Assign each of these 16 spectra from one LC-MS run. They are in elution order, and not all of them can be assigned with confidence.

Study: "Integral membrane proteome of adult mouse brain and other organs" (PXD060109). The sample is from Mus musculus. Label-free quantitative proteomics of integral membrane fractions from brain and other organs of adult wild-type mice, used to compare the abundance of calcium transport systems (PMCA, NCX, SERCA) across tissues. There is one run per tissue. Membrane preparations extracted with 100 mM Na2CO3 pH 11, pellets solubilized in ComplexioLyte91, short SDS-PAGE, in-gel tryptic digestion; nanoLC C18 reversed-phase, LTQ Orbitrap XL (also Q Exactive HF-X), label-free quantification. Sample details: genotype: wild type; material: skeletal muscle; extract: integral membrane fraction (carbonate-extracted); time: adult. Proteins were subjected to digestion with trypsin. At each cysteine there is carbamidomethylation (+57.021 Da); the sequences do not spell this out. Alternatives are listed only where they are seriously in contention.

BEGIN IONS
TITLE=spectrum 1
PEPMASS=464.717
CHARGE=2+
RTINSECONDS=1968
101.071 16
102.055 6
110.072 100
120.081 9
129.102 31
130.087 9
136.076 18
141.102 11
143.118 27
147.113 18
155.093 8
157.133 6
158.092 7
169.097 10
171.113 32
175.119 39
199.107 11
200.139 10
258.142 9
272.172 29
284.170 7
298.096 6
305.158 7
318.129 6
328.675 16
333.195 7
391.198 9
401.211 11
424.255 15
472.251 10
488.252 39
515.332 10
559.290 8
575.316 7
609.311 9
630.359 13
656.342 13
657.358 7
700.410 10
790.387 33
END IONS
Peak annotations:
101.071 Imm-Q
102.055 Imm-E
110.072 Imm-H
136.076 Imm-Y
158.092 y1-NH3
175.119 y1
272.172 y2
305.158 y5^2
401.211 y3
472.251 y4
609.311 y5
Matches:
1. [+27.9949]-YQHAEPR: very likely
Mods: formylation on the N-terminus
Chemical formula: C40H57N13O13
Share of listed intensity explained: 39%
From protein: AMP deaminase 1 (Ampd1, Q3V1D3)
Organism: Mus musculus

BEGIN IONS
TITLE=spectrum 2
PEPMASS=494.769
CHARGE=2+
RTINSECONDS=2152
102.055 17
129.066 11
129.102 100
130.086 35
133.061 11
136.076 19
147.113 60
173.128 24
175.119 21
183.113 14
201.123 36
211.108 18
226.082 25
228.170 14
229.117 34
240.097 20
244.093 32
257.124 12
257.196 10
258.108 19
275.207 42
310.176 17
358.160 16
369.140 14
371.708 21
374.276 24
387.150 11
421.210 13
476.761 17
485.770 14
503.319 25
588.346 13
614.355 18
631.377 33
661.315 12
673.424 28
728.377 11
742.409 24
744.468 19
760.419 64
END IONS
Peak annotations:
102.055 a1
129.102 y1-H2O
130.086 y1-NH3
147.113 y1
201.123 a2
211.108 b2-H2O
228.170 int VK
229.117 b2
240.097 int EQ-H2O
257.196 y2-H2O
258.108 int EQ
275.207 y2
358.160 b3
369.140 int EQE-H2O
371.708 y6-H2O^2
374.276 y3
387.150 int EQE
503.319 y4
614.355 y5-NH3
631.377 y5
742.409 y6-H2O
760.419 y6
Matches:
1. [+27.9949]-TVEQEVKK: very likely
Mods: formylation on the N-terminus
Chemical formula: C42H73N11O16
Share of listed intensity explained: 68%
From protein: Triadin (Trdn, E9Q9K5)
Organism: Mus musculus

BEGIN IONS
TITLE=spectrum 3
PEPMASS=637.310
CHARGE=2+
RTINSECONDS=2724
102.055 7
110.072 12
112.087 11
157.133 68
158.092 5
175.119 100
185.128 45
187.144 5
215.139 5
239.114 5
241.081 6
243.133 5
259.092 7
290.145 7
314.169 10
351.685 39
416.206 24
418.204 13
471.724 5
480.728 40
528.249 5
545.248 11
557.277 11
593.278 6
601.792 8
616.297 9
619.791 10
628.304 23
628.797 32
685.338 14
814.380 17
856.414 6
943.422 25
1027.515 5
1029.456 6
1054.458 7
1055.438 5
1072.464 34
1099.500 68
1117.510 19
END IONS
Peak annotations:
102.055 Imm-E
112.087 Imm-R-NH3
157.133 a2
158.092 y1-NH3
175.119 y1
185.128 b2
215.139 int LE-CO
241.081 int EE-H2O
243.133 int LE
259.092 int EE
290.145 y2
314.169 b3
351.685 y5^2
416.206 y6^2
418.204 y3
471.724 y7-H2O^2
480.728 y7^2
528.249 int QRQD
545.248 y8^2
557.277 y4-NH3
593.278 y9-NH3^2
601.792 y9^2
628.304 precursor-H2O^2
628.797 precursor-NH3^2
685.338 y5-NH3
814.380 y6-NH3
856.414 b7
943.422 y7-NH3
1072.464 y8-NH3
1099.500 b9
Matches:
1. ALEEEQRQDR: near certain
Mods: none
Chemical formula: C50H84N18O21
Share of listed intensity explained: 89%
From protein: Protein-cysteine N-palmitoyltransferase HHAT-like protein (Hhatl, Q9D1G3)
Organism: Mus musculus

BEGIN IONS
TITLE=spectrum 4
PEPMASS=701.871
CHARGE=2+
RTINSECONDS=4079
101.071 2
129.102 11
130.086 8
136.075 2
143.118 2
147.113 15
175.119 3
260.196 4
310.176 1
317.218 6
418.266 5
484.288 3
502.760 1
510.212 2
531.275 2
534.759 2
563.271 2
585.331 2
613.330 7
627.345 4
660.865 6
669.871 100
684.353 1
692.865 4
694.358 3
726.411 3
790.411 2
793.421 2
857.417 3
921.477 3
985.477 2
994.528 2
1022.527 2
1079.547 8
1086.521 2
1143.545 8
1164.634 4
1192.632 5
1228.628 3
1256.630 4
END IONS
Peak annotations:
101.071 Imm-Q
129.102 y1-H2O
130.086 y1-NH3
147.113 y1
260.196 y2
310.176 b3-H2O
317.218 y3
418.266 y4
484.288 b4
534.759 b9-H2O^2
563.271 b10-H2O^2
585.331 a5
613.330 b5
669.871 precursor-CH4SO^2
692.865 precursor-H2O^2
726.411 y7-CH4SO
790.411 y7
793.421 b7-CH4SO
857.417 b7
921.477 b8-CH4SO
985.477 b8
1022.527 b9-CH4SO
1079.547 b10-CH4SO
1086.521 b9
1143.545 b10
1192.632 b11-CH4SO
1228.628 a11
1256.630 b11
Matches:
1. [+27.9949]-ISVREPM[+15.9949]QTGIK: likely
2. IS[+27.9949]VREPM[+15.9949]QTGIK: long shot
The fragments leave the site open.
From protein: ATP synthase F(1) complex subunit alpha, mitochondrial (Atp5f1a, Q03265)
Organism: Mus musculus

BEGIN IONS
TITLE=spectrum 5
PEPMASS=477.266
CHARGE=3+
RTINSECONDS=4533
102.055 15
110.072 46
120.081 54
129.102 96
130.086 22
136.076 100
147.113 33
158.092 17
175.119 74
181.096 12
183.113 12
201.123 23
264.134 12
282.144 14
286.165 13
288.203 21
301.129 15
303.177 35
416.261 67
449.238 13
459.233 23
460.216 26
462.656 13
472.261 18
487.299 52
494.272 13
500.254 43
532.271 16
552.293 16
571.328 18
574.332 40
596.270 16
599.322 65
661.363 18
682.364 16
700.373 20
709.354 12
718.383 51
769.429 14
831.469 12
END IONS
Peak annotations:
129.102 a1
158.092 y1-NH3
175.119 y1
303.177 y2
416.261 y3
472.261 a4
487.299 y4
500.254 b4
571.328 a5
574.332 y5
599.322 b5
661.363 y6
700.373 y7-H2O
718.383 y7
769.429 b7
831.469 y8
Matches:
1. [+27.9949]-KPM[+15.9949]VVLGSSALQR: long shot
2. [+27.9949]-KP[+15.9949]MVVLGSSALQR: long shot
The fragments leave the site open.

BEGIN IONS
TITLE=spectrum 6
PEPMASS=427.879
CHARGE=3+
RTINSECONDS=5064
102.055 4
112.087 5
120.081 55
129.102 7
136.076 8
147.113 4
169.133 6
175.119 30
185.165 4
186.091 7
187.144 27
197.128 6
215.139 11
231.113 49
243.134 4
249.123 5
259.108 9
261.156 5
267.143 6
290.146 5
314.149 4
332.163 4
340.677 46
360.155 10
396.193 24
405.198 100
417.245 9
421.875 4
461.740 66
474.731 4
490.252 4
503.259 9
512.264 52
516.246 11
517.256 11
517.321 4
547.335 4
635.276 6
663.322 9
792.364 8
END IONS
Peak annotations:
102.055 Imm-E
112.087 Imm-R-NH3
120.081 Imm-F
175.119 y1
187.144 int TL-CO
197.128 int TL-H2O
215.139 int TL
231.113 a2
243.134 int LE
249.123 int FT
259.108 b2
267.143 y4^2
290.146 y2
332.163 a3
340.677 y5^2
360.155 b3
396.193 y6-H2O^2
405.198 y6^2
421.875 precursor-H2O^3
461.740 y7^2
503.259 y8-H2O^2
512.264 y8^2
663.322 y5-NH3
792.364 y6-NH3
Matches:
1. E[-18.0106]FTLEFSRDR: likely
2. EFT[-18.0106]LEFSRDR: long shot
The fragments leave the site open.

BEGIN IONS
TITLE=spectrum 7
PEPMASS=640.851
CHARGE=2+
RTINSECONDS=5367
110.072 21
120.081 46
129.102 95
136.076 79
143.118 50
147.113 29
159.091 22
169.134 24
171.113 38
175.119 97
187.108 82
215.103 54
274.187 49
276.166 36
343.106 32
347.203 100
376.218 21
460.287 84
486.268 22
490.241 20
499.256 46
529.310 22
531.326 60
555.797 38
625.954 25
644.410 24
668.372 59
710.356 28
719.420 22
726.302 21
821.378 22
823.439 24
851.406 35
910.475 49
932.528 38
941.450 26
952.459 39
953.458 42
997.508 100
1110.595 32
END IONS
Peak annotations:
110.072 Imm-H
143.118 a2
171.113 b2
175.119 y1
499.256 y9^2
555.797 y10^2
668.372 b7
710.356 y6
823.439 y7
910.475 y8
997.508 y9
1110.595 y10
Matches:
1. GLLSSLD[-18.0106]HTSIR: toss-up
2. GLLSSLDHT[-18.0106]SIR: long shot
3. GLLSSLDHTS[-18.0106]IR: long shot
The fragments leave the site open.
From protein: Cytochrome c1, heme protein, mitochondrial (Cyc1, Q9D0M3)
Organism: Mus musculus

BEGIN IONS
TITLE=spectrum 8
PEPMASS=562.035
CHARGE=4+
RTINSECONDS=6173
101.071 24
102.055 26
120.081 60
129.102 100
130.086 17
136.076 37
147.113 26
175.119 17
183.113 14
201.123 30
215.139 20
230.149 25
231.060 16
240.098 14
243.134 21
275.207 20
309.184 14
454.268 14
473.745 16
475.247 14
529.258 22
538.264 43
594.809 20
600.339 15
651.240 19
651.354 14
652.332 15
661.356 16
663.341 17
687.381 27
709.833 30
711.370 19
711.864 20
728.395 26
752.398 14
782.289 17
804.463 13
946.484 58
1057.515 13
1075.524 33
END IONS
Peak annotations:
101.071 Imm-Q
102.055 Imm-E
129.102 y1-H2O
130.086 y1-NH3
147.113 y1
215.139 int LE-CO
230.149 b2
231.060 int DD
243.134 int LE
275.207 y2
454.268 b4-H2O
473.745 y8^2
529.258 b9^2
538.264 y9^2
594.809 y10^2
600.339 b5
661.356 y5
709.833 y12^2
711.370 b6-NH3
728.395 b6
946.484 y8
1057.515 b9
1075.524 y9
Matches:
1. TKLEQQVDDLEGS[+27.9949]LEQEKK: very likely
Mods: formylation on S13
Chemical formula: C94H157N25O38
Share of listed intensity explained: 64%

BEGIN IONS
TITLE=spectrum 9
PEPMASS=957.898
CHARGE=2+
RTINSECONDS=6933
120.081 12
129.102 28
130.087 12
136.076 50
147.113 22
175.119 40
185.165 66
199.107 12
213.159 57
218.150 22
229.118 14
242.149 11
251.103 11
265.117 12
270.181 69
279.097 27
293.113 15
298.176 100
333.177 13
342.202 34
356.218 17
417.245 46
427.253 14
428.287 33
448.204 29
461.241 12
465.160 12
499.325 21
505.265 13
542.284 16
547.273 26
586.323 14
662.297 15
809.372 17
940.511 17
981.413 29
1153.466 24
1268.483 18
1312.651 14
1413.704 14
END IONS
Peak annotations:
120.081 Imm-F
129.102 y1-H2O
130.087 y1-NH3
136.076 Imm-Y
147.113 y1
199.107 b2
218.150 y2
251.103 int YD-CO
270.181 a3
279.097 int YD
298.176 b3
333.177 y3
448.204 y4
461.241 b4
465.160 int YDAD
547.273 y5
662.297 y6
809.372 y7
981.413 y9
1153.466 y11
1268.483 y12
Matches:
1. [+27.9949]-LGVYDADGDGDFDVDDAK: very likely
Mods: formylation on the N-terminus
Chemical formula: C81H115N19O35
Share of listed intensity explained: 54%
From protein: Aspartyl/asparaginyl beta-hydroxylase (Asph, Q8BSY0)
Organism: Mus musculus

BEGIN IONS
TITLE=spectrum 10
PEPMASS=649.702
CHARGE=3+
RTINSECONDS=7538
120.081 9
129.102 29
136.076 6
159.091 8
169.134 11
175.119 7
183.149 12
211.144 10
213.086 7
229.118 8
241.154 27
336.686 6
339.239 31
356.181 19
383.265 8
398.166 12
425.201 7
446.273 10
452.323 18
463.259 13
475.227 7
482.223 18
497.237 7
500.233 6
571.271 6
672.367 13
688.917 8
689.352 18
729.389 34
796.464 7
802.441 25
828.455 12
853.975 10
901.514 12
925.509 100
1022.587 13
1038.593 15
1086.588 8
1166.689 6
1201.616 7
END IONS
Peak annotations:
175.119 y1
183.149 int PI-CO
211.144 int PI
229.118 int LD
241.154 b2
336.686 y6^2
339.239 int PIK
356.181 b3
425.201 b4-H2O
446.273 y4
452.323 int PIKI
463.259 y9^2
482.223 b5-H2O
500.233 b5
571.271 b6
672.367 y6
688.917 y13^2
729.389 y7
796.464 y16^2
828.455 y8
853.975 y17^2
901.514 y18-H2O^2
925.509 y9
1022.587 b10
1038.593 y10
1166.689 y11
Matches:
1. [+27.9949]-VLDSGAPIKIPVGPETLGR: very likely
Mods: formylation on the N-terminus
Chemical formula: C87H147N23O27
Share of listed intensity explained: 72%
From protein: ATP synthase F(1) complex catalytic subunit beta, mitochondrial (Atp5f1b, P56480)
Organism: Mus musculus

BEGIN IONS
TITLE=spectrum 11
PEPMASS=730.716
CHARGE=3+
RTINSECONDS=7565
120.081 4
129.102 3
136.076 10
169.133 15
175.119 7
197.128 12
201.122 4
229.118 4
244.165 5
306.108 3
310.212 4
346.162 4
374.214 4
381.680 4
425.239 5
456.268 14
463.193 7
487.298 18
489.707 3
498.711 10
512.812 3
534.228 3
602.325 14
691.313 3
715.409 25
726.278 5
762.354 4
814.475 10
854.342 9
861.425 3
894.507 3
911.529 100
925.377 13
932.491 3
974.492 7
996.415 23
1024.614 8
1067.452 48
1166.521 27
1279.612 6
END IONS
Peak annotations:
136.076 Imm-Y
169.133 int PV-CO
175.119 y1
197.128 int PV
201.122 int LD-CO
229.118 int LD
306.108 b2
310.212 int VLP
374.214 y3
425.239 int PVLD
456.268 y8^2
463.193 b8^2
487.298 y4
489.707 b9-H2O^2
498.711 b9^2
512.812 y9^2
534.228 b10^2
602.325 y5
715.409 y6
726.278 b6
814.475 y7
854.342 b7
911.529 y8
925.377 b8
996.415 b9
1024.614 y9
1067.452 b10
1166.521 b11
1279.612 b12
Matches:
1. [+27.9949]-NYPEGHQAAAVLPVLDLAQR: likely

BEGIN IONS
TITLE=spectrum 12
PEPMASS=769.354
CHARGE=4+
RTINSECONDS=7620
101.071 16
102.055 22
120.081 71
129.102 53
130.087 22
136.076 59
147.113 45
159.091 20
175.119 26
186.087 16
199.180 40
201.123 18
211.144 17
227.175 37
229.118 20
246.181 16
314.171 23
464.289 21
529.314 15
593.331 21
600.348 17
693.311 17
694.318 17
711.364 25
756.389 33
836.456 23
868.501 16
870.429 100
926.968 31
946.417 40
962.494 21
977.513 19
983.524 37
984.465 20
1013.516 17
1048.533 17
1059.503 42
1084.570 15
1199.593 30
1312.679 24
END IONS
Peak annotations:
101.071 Imm-Q
102.055 Imm-E
120.081 Imm-F
129.102 y1-H2O
130.087 y1-NH3
136.076 Imm-Y
147.113 y1
186.087 int GQ
199.180 int LL-CO
201.123 int EV-CO
227.175 int LL
229.118 int EV
246.181 y2
314.171 int EAL
464.289 y4
593.331 y5
693.311 y12-NH3^2
756.389 y6
870.429 y7
946.417 b8
983.524 y8
1059.503 b9
Matches:
1. MKEEEVEALLAGQEDSN[+0.9840]GCINYEAFVK: likely

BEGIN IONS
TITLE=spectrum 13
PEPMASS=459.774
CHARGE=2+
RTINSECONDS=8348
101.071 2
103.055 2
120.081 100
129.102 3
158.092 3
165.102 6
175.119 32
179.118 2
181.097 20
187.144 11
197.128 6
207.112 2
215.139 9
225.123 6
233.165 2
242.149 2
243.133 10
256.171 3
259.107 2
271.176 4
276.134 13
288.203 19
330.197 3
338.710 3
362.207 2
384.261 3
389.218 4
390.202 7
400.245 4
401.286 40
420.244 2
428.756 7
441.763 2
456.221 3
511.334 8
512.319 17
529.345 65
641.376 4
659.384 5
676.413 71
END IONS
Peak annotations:
101.071 Imm-Q
120.081 Imm-F
158.092 y1-NH3
175.119 y1
215.139 a2
225.123 b2-H2O
242.149 int QL
243.133 b2
271.176 y2-NH3
276.134 int FQ
288.203 y2
330.197 y5-NH3^2
338.710 y5^2
362.207 a3
384.261 y3-NH3
389.218 int LFQ
390.202 b3
401.286 y3
511.334 y4-H2O
512.319 y4-NH3
529.345 y4
659.384 y5-NH3
676.413 y5
Matches:
1. [+27.9949]-TLFQLLR: very likely
Mods: formylation on the N-terminus
Chemical formula: C43H71N11O11
Share of listed intensity explained: 84%
From protein: NADH dehydrogenase [ubiquinone] 1 beta subcomplex subunit 1 (Ndufb1, P0DN34)
Organism: Mus musculus

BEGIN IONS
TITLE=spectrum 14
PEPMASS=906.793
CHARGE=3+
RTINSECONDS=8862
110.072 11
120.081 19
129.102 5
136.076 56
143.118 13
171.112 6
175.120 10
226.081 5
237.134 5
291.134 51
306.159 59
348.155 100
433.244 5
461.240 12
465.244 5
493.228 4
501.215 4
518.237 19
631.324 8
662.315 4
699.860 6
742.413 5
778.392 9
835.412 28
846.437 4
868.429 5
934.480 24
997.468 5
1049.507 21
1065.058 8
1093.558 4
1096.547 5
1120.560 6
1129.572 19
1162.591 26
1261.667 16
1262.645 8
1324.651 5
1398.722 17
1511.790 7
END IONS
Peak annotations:
110.072 Imm-H
120.081 Imm-F
136.076 Imm-Y
143.118 int GI-CO
171.112 int GI
175.120 y1
237.134 int HV
291.134 b2
306.159 y2
348.155 b3
433.244 a4
461.240 b4
465.244 int HVLD
501.215 y4-NH3
518.237 y4
631.324 y5
699.860 y12^2
778.392 y6
835.412 y7
934.480 y8
1049.507 y9
1065.058 y18^2
1120.560 y19-H2O^2
1129.572 y19^2
1162.591 y10
1261.667 y11
1398.722 y12
1511.790 y13
Matches:
1. [+27.9949]-VYGIENQDFLLHVLDVGFLPDMR: very likely
Mods: formylation on the N-terminus
Chemical formula: C125H188N30O36S
Share of listed intensity explained: 91%
From protein: Ryanodine receptor 1 (Ryr1, E9PZQ0)
Organism: Mus musculus

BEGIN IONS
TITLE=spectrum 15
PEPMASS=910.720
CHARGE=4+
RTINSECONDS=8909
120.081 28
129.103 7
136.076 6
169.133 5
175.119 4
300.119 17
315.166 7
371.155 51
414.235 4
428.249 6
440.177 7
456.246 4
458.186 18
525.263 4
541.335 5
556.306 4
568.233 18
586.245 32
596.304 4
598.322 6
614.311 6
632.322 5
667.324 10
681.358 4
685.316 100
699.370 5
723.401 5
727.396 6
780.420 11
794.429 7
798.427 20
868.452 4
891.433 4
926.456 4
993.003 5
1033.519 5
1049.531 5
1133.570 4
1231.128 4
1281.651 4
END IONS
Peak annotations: nothing assigned
Matches: no confident match

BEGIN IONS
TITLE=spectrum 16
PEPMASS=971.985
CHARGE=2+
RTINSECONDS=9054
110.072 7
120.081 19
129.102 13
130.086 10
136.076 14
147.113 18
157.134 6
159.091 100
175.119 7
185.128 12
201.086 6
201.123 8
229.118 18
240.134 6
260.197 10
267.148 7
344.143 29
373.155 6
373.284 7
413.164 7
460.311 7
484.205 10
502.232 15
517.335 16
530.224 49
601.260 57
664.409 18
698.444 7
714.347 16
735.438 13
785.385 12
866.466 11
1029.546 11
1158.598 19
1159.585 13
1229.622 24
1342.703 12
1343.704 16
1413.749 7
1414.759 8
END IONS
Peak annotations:
120.081 Imm-F
129.102 y1-H2O
130.086 y1-NH3
136.076 Imm-Y
147.113 y1
157.134 int AL-CO
159.091 Imm-W
185.128 int AL
201.086 int AE
201.123 a2
229.118 b2
260.197 y2
344.143 b3
373.284 y3
460.311 y4
502.232 a4
517.335 y5
530.224 b4
601.260 b5
664.409 y6
714.347 b6
735.438 y7
785.385 b7
866.466 y8
1029.546 y9
1158.598 y10
1229.622 y11
1342.703 y12
1343.704 y12 13C
1413.749 y13
1414.759 y13 13C
Matches:
1. [+27.9949]-TVDWALAEYMAFGSLLK: very likely
Mods: formylation on the N-terminus
Chemical formula: C91H135N19O26S
Share of listed intensity explained: 89%